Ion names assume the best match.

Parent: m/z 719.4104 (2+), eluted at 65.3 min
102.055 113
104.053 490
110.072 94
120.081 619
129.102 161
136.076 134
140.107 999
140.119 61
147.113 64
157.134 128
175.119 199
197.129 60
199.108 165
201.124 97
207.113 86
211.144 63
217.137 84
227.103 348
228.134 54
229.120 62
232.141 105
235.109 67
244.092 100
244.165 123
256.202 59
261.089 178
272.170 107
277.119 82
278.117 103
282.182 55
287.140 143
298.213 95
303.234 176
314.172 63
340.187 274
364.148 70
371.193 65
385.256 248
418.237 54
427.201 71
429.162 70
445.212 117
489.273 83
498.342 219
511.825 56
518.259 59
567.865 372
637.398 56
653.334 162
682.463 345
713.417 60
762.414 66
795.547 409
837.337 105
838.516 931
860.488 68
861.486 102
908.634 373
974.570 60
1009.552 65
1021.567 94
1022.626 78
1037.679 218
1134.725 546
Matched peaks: 102.055: imm(E) | 104.053: imm(M) | 175.119: y1 | 340.187: int PEL | 385.256: y3 | 498.342: y4 | 567.865: y9++ | 637.398: int PELLK(+56.03) | 682.463: y5 | 795.547: y6 | 908.634: y7 | 1037.679: y8 | 1134.725: y9
Top hit: DGMPELLK(+56.03)LPLR 0.90
Calculated monoisotopic mass: 1436.8061 Da
Precursor error: +0.1 ppm
Bond coverage: 8 of 11
Observed mass: 1436.806 Da

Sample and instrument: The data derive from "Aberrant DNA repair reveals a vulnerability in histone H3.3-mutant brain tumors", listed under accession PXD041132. The sample was prepared from Homo sapiens. Conditions of this sample: strain: U2OS; material: cells (histone gel bands from total extract). Digestion: trypsin. Fragmentation: HCD; instrument: Q Exactive HF.